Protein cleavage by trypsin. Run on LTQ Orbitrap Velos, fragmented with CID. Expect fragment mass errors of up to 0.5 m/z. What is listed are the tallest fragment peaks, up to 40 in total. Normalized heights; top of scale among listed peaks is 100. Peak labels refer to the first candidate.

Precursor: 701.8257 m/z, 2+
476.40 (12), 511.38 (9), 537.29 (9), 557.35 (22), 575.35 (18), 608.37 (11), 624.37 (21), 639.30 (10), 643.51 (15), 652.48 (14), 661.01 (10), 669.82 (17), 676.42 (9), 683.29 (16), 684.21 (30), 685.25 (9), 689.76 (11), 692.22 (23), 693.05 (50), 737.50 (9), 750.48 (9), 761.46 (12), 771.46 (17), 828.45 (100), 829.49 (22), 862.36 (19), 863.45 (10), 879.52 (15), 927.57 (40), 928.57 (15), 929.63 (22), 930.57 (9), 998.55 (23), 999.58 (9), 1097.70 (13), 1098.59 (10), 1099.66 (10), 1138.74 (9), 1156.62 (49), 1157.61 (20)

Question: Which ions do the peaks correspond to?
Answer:
537.29 → y4
624.37 → y5
771.46 → y6
828.45 → y7
927.57 → y8
998.55 → y9
1099.66 → y10
1156.62 → y11
652.48 → y12++
476.40 → b5
575.35 → b6
557.35 → b6-H2O
761.46 → b8-H2O
693.05 → parent-H2O++
829.49 → y7 iso1
928.57 → y8 iso1
999.58 → y9 iso1
1157.61 → y11 iso1

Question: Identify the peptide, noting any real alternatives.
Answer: VM(ox)GTAVGFSFFSH
Conf.: high

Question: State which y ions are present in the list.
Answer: y4, y5, y6, y7, y8, y9, y10, y11 and y12.